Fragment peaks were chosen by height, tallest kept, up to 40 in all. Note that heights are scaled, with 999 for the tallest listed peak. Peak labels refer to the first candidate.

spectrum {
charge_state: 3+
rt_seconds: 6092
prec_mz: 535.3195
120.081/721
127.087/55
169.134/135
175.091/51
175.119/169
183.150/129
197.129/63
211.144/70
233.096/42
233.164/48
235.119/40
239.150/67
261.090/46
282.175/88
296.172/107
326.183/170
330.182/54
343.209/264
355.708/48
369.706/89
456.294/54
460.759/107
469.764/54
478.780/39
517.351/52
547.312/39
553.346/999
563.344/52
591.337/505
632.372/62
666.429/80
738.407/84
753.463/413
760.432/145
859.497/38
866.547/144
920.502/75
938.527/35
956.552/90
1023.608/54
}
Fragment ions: {"175.119": "y1", "343.209": "y3", "456.294": "y4", "553.346": "y5", "666.429": "y6", "753.463": "y7", "866.547": "y8", "591.337": "b5", "296.172": "b5(2+)", "738.407": "b6", "369.706": "b6(2+)", "938.527": "b8", "469.764": "b8(2+)", "326.183": "y3-17", "239.150": "b2-17", "120.081": "b2-17(2+)", "920.502": "b8-18", "460.759": "b8-18(2+)", "563.344": "a5"}
Leading candidate: VRPTHFLSLPLPAR, probability 99%
Elemental formula: C75H122N22O17
Calculated monoisotopic mass: 1602.9358 Da
Error: +0.5 ppm
Backbone bonds with an ion: 8 of 13
Organism: Leishmania tarentolae
Observed mass: 1602.937 Da
Another precursor seems to contribute: LPHASLTEAMEPVQDTLKR (4+), giving b2 211.144, y5 632.372, y6 760.432, y7 859.497, y8 956.552

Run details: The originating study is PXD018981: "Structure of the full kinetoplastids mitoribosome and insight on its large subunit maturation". The study covers Leishmania tarentolae and Trypanosoma cruzi cruzi. The protein sample was treated with trypsin for digestion. Spectra from Q Exactive.